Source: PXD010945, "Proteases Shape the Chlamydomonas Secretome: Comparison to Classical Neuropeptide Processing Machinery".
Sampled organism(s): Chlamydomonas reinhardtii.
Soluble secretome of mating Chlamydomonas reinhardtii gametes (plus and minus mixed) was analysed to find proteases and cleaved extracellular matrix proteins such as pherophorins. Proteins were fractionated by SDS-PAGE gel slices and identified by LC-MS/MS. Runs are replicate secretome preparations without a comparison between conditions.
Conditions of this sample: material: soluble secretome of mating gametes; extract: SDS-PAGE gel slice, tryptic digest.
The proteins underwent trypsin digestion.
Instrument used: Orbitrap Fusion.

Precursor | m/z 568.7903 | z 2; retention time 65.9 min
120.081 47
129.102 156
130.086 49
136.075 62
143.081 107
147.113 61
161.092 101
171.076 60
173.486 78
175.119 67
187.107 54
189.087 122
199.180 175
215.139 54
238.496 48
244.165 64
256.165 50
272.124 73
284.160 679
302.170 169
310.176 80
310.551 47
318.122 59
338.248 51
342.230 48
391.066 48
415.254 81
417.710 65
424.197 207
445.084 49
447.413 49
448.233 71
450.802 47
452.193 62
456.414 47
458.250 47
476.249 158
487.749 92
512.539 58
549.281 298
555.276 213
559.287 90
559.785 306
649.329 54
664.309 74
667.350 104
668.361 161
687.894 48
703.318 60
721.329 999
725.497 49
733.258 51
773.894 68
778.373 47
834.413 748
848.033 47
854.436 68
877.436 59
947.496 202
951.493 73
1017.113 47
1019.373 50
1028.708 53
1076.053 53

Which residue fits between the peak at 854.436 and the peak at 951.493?
The interval measures 97.057 and matches proline (P), residue mass 97.053.

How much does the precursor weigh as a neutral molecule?
The m/z less the proton mass (1.00728), all multiplied by 2, is 1135.566 Da.

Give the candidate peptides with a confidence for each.
1. QGPWLSGTYK: high

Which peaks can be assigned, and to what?
y(1) (147.113), y(2) (310.176), y(5) (555.276), y(6) (668.361), y(7) (854.436), y(8) (951.493), y(8) 2+ (476.249), y(1)-H2O (129.102), y(1)-NH3 (130.086), b(4)-NH3 (452.193), parent-H2O 2+ (559.785), imm(Y) (136.075)

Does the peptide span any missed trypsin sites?
Zero missed sites.